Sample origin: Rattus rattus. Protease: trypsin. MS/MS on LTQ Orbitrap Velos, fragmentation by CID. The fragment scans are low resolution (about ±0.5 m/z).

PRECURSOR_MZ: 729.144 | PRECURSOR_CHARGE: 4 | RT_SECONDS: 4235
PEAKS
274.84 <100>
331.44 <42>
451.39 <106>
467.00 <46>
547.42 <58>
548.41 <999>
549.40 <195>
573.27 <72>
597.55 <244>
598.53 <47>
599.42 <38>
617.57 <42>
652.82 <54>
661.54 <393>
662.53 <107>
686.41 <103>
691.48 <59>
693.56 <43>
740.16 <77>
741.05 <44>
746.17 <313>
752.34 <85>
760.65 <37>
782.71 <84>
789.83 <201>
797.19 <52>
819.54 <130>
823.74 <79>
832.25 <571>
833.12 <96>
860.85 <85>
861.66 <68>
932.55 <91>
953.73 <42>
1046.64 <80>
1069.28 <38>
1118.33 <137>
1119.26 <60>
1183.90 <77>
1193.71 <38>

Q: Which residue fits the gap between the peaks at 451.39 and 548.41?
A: The observed gap, 97.02, agrees with the residue mass of proline (P), 97.05.

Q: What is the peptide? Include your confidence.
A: (itraq8)-SEGLQLNFQQNVGDAM(ox)TVLPK(itraq8)
Chance of being right: 99%

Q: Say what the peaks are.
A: 274.84 y2++, 331.44 y3++, 451.39 y1, 548.41 y2, 549.40 y2 iso1, 597.55 b8++, 661.54 y3, 662.53 y3 iso1, 691.48 b4, 760.65 y4, 782.71 b11++, 797.19 y12++, 819.54 b5, 832.25 b12++, 860.85 b13++ or y13++, 932.55 b6, 953.73 b15++, 1046.64 b7, 1118.33 b18-H2O++, 1183.90 b19++, 1193.71 b8

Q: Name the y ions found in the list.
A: y1, y2, y3, y4 and y12.

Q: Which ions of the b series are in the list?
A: b4, b5, b6, b7, b8, b11, b12, b15 and b19.

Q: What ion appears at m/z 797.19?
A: That's y12++ at m/z 797.19, in other words the last 12 residues (QNVGDAMTVLPK), charge 2+.

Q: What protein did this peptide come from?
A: Ubiquitin carboxyl-terminal hydrolase MINDY-1 (Mindy1, Q5BJQ2, Rattus norvegicus), residues 197 to 217 (other genes whose proteins hold it: 1).